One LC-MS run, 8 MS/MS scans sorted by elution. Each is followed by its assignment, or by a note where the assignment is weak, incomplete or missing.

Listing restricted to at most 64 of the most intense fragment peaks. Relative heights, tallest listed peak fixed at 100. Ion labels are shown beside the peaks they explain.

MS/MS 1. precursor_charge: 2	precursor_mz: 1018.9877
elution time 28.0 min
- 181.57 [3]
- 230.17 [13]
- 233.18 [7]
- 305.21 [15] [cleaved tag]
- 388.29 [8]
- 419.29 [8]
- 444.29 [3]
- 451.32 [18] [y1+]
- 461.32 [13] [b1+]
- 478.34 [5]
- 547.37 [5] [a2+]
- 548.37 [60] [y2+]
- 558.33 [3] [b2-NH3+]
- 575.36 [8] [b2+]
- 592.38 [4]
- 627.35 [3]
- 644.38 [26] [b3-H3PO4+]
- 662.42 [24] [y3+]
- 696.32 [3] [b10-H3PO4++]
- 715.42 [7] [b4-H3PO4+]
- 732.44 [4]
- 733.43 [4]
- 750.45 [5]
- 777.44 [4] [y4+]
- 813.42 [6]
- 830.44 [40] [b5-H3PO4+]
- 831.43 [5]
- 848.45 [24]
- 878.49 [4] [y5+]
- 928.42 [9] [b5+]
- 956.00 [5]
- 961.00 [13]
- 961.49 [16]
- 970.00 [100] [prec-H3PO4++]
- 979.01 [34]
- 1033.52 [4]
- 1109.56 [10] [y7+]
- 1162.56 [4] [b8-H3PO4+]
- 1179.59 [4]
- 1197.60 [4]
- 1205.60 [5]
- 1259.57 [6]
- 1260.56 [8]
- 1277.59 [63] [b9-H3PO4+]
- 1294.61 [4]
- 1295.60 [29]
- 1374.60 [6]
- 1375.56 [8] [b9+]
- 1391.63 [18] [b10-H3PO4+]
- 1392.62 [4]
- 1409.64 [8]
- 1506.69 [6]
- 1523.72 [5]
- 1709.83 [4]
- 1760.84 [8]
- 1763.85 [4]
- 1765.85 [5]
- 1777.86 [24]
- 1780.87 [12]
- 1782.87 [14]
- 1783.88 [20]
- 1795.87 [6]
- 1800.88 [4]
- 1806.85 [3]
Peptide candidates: {"(+304.21)-RNS(+79.97)ADC(+57.02)ATDNPK(+304.21)": "98%"}
Mods: a TMTpro tag on the N-terminus, phosphorylation on S3, carbamidomethylation on C6 and a TMTpro tag on K12; Cleavages seen: 8 of 11; Measured neutral mass: 2035.961 Da; Residues the ladder does not order: S3-D5, C6-A7

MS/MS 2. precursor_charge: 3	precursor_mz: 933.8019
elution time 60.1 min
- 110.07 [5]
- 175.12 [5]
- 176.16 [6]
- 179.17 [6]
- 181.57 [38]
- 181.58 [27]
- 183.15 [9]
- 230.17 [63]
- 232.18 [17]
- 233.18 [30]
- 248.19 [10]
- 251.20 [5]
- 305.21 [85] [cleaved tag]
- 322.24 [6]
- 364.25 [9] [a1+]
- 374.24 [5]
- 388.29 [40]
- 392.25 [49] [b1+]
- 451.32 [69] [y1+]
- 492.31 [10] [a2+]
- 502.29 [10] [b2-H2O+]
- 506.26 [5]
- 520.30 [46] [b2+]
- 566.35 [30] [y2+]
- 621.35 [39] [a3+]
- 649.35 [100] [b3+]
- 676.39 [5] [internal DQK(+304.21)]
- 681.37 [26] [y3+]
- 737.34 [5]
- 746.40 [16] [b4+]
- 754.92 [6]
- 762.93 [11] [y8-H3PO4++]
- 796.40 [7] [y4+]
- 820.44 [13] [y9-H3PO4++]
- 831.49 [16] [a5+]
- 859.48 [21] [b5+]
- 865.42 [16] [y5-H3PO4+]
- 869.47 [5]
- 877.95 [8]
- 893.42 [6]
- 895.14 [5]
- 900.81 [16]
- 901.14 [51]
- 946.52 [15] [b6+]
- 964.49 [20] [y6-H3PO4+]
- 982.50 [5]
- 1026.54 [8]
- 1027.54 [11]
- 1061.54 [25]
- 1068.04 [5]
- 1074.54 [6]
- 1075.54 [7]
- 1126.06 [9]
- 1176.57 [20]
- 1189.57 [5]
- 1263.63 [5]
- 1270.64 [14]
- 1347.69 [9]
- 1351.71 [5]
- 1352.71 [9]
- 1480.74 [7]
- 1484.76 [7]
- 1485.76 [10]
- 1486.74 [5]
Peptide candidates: {"(+304.21)-SQEPISNDQK(+304.21)VS(+79.97)DDDK(+304.21) via the M+2 peak": "75%", "(+304.21)-SQEPIS(+79.97)N(+0.98)DQK(+304.21)VSDDDK(+304.21) via the M+1 peak": "10%", "another sequence or form": "15%"}
Measured neutral mass: 2798.384 Da (M+2 peak)

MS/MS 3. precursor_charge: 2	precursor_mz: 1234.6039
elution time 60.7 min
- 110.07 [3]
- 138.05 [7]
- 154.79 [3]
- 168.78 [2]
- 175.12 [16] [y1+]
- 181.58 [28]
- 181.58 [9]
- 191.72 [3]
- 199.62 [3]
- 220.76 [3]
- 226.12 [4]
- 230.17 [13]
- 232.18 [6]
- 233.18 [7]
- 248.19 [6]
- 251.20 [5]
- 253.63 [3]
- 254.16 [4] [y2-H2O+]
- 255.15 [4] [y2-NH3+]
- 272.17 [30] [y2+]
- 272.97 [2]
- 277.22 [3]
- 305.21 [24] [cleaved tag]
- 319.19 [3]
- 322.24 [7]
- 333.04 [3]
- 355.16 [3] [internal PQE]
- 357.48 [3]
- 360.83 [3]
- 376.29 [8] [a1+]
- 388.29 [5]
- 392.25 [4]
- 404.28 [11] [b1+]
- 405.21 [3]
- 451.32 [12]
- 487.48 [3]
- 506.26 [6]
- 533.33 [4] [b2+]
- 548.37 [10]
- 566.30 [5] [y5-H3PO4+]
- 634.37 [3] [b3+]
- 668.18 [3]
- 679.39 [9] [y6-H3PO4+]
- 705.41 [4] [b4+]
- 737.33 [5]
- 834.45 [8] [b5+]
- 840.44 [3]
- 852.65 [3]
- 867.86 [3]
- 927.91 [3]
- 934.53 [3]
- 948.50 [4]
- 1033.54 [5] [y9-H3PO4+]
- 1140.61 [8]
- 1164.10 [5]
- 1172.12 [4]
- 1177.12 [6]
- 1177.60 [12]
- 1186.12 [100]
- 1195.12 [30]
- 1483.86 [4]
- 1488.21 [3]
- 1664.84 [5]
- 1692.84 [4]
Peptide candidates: {"(+304.21)-VETAEVC(+57.02)SRPQELPQS(+79.97)PR via the M+1 peak": "90%"}
Mods: a TMTpro tag on the N-terminus, carbamidomethylation on C7 and phosphorylation on S16; Cleavages seen: 7 of 17; Measured neutral mass: 2467.193 Da (M+1 peak); Residues the ladder does not order: V6-S16

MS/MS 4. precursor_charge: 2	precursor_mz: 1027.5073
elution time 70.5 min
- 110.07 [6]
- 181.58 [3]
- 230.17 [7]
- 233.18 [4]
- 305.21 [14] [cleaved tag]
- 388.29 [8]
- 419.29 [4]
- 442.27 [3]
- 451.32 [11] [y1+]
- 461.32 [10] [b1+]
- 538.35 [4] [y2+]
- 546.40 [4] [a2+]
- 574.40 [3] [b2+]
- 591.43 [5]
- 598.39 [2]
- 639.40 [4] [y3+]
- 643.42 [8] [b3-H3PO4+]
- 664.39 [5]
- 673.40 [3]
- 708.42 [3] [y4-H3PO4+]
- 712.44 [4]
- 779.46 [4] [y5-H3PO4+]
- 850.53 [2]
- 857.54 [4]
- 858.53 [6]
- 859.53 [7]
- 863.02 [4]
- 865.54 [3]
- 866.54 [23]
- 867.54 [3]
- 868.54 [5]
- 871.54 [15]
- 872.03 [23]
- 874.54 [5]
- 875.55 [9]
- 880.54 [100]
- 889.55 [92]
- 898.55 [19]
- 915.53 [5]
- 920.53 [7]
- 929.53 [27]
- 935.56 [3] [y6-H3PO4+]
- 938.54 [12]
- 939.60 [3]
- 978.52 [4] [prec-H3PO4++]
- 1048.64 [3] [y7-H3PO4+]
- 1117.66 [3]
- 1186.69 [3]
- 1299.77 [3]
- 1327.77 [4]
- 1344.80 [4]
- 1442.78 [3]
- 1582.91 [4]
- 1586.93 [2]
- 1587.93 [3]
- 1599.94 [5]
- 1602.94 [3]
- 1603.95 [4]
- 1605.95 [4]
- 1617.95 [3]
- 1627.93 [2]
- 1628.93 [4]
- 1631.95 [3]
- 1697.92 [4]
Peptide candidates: {"(+304.21)-RLS(+79.97)S(+79.97)LRAS(+79.97)TSK(+304.21)": "85%", "another sequence or form": "15%"}
Mods: a TMTpro tag on the N-terminus, phosphorylation on S3, phosphorylation on S4, phosphorylation on S8 and a TMTpro tag on K11; Cleavages seen: 5 of 10; Measured neutral mass: 2053.000 Da; Residues the ladder does not order: S3-S8

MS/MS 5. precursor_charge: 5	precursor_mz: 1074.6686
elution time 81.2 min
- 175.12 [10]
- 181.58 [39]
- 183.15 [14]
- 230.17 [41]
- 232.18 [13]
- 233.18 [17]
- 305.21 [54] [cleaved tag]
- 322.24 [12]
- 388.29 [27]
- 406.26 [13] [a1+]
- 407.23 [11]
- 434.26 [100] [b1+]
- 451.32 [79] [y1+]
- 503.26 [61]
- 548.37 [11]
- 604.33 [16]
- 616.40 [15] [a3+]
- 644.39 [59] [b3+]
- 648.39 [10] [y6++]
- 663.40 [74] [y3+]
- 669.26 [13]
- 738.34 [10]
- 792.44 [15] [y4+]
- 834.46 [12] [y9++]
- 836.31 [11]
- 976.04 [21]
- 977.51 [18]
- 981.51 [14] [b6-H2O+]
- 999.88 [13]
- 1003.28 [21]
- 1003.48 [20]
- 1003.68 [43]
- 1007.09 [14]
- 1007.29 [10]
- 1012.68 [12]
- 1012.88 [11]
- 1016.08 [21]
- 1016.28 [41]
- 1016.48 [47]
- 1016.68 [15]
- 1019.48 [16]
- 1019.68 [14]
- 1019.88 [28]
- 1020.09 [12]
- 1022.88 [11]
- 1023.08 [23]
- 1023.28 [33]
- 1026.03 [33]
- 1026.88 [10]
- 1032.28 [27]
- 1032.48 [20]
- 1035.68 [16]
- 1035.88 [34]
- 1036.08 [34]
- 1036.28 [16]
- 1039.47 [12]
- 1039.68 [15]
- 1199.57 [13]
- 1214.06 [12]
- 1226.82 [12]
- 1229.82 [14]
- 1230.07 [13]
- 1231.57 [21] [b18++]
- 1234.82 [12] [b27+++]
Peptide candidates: {"(+304.21)-EPIPEEQEM(+15.99)DFRPVEEGEERS(+79.97)DS(+79.97)DS(+79.97)SHNEEAK(+304.21)EPDK(+304.21)": "15%", "(+304.21)-EPIPEEQEM(+15.99)DFRPVEEGEERSDS(+79.97)DS(+79.97)S(+79.97)HNEEAK(+304.21)EPDK(+304.21)": "15%", "(+304.21)-EPIPEEQEM(+15.99)DFRPVEEGEERS(+79.97)DS(+79.97)DSS(+79.97)HNEEAK(+304.21)EPDK(+304.21)": "15%", "(+304.21)-EPIPEEQEM(+15.99)DFRPVEEGEERS(+79.97)DSDS(+79.97)S(+79.97)HNEEAK(+304.21)EPDK(+304.21)": "10%", "another sequence or form": "45%"}
These differ only in where the modification sits.
Measured neutral mass: 5368.307 Da

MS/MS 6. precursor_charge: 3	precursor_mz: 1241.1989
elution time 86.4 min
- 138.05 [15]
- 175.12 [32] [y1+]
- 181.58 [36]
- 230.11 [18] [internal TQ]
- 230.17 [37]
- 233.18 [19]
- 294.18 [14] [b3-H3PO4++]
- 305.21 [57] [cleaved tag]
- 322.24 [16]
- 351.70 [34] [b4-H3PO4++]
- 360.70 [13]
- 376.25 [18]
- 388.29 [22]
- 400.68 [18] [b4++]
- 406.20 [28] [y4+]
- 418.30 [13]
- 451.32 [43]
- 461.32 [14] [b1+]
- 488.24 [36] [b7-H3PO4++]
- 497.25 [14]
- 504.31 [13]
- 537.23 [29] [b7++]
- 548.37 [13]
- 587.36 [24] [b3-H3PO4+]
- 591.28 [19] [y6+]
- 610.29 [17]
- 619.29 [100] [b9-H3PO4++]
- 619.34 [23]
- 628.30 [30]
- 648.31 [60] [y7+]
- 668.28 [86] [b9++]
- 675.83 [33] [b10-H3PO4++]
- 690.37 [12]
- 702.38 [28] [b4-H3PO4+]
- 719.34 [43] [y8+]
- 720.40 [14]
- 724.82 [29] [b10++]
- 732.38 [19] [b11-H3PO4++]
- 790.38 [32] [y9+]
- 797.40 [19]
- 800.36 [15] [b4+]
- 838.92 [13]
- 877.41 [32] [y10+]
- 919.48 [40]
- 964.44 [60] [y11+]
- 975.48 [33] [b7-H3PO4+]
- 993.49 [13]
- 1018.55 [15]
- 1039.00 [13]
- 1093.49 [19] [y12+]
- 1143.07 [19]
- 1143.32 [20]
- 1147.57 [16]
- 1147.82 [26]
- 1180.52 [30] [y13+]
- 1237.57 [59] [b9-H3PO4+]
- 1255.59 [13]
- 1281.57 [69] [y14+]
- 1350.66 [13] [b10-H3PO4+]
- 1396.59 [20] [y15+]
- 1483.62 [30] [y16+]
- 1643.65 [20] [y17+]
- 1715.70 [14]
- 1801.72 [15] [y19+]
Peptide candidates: {"(+304.21)-RGS(+79.97)DASDFDLLETQSAC(+57.02)SDTSESSAAGGQGSSR via the M+1 peak": "98%"}
Mods: a TMTpro tag on the N-terminus, phosphorylation on S3 and carbamidomethylation on C17; Cleavages seen: 20 of 32; Measured neutral mass: 3720.575 Da (M+1 peak); Residues the ladder does not order: G2-D4, A5-D7, F8-D9, L11-Q14, S15-A16, G28-Q29, G30-S32

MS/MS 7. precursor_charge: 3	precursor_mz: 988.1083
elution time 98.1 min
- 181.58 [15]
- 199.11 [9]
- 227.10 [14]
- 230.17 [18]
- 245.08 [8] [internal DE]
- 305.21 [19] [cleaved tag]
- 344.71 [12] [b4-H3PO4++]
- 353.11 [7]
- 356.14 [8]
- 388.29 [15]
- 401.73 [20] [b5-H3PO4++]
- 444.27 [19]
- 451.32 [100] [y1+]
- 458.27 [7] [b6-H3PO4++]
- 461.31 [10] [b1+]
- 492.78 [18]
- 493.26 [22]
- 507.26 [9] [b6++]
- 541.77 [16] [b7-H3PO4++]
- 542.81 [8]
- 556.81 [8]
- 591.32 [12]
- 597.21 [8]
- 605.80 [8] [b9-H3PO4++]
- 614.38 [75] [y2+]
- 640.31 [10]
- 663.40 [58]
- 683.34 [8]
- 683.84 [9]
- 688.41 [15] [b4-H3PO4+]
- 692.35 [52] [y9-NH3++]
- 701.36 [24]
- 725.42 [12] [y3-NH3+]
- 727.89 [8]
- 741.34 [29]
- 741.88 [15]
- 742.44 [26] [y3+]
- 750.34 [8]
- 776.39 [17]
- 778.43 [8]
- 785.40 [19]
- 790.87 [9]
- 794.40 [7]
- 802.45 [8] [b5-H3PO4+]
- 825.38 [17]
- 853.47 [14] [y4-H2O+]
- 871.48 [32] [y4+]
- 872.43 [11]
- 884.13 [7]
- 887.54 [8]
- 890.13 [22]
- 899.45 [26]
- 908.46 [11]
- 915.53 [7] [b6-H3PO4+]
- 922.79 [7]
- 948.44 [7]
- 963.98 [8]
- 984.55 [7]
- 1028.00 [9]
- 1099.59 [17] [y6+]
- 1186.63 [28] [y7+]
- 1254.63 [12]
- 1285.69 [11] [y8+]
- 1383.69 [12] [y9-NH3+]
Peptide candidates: {"(+304.21)-RTGS(+79.97)NIS(+79.97)GASS(+79.97)DVSLDEQYK(+304.21)": "35%", "(+304.21)-RTGS(+79.97)NIS(+79.97)GAS(+79.97)SDVSLDEQYK(+304.21)": "35%", "(+304.21)-RT(+79.97)GSNIS(+79.97)GASS(+79.97)DVSLDEQYK(+304.21)": "10%", "(+304.21)-RT(+79.97)GSNIS(+79.97)GAS(+79.97)SDVSLDEQYK(+304.21)": "10%"}
These differ only in where the modification sits.
Measured neutral mass: 2961.303 Da

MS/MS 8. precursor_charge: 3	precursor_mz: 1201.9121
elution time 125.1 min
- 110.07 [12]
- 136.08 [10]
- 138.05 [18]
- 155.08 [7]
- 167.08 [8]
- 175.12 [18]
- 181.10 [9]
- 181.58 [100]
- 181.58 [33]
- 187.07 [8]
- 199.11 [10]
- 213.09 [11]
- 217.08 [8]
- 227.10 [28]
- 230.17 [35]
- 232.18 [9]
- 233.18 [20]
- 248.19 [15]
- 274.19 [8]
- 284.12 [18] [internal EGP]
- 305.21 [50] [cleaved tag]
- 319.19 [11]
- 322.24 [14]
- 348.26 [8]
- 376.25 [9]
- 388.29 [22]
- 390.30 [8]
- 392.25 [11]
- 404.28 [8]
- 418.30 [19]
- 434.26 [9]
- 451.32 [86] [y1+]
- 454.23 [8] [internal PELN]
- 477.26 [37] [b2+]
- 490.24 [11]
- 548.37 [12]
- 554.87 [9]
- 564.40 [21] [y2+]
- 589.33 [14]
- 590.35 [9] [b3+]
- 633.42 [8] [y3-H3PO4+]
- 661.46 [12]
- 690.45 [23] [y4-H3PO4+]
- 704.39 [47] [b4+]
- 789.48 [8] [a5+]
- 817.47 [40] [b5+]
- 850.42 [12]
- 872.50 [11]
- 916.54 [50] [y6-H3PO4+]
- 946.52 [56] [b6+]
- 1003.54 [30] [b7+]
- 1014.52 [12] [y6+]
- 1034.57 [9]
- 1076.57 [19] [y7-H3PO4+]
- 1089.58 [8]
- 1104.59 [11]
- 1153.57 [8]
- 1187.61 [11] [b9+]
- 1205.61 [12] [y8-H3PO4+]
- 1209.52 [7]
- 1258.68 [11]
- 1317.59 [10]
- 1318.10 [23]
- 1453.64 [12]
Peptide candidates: {"(+304.21)-GDINIEGPSM(+15.99)NIEGPELNVEC(+57.02)PEGS(+79.97)LK(+304.21) via the M+1 peak": "95%"}
Mods: a TMTpro tag on the N-terminus, oxidation on M10, carbamidomethylation on C21, phosphorylation on S25 and a TMTpro tag on K27; Cleavages seen: 10 of 26; Measured neutral mass: 3602.714 Da (M+1 peak); Residues the ladder does not order: G1-D2, P8-S9, M10-C21, P22-S25

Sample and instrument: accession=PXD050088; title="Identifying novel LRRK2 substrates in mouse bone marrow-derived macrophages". The sample was sourced from Mus musculus. Sample details: material: bone marrow-derived macrophages. Enzymatic digestion was performed using trypsin. Peptides were fragmented with HCD and the spectra were recorded on Orbitrap Eclipse.